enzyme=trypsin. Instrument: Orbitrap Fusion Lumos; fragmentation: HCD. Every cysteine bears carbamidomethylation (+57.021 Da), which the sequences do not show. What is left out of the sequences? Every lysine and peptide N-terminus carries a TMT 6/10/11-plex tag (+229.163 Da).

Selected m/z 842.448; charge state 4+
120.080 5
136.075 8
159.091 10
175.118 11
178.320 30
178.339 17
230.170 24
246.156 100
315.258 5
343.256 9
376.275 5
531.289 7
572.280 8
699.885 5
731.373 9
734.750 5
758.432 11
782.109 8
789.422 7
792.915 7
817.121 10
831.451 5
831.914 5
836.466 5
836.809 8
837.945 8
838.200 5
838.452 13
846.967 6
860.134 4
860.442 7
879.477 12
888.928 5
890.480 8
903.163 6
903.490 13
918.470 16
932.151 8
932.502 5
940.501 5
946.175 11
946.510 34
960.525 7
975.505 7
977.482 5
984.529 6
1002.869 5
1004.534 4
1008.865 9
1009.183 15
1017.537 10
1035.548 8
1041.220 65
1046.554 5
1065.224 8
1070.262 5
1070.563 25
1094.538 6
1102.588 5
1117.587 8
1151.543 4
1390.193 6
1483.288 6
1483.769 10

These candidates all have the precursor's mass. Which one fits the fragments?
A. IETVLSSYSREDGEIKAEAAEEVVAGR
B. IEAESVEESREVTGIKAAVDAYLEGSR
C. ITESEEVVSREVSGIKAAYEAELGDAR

Final answer: C, ITESEEVVSREVSGIKAAYEAELGDAR.

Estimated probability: 0.99
Ions assigned:
y2+	246.156
b25+++	1041.220
b22+++ isotope	946.510
tag ion	230.170
b6+	918.470
y14-NH3++	838.452
b21+++ isotope	903.490
b20+++	879.477
b17+++	758.432
b22+++	946.175
y1+	175.118
y21+++	817.121
b7+	1017.537
y7+	731.373
b1+	343.256
y26+++	1008.865
b18+++	782.109
y19-NH3++	1117.587
y15++	890.480
b13++	837.945
y24+++	932.151
immonium Y	136.075
y5+	531.289
b5+	789.422
y14++	846.967
b21+++	903.163
prec-NH3++++	838.200
b16+++	734.750
a1+	315.258
b24+++	1002.869
b19+++	836.466
y22+++	860.134
y17++	1004.534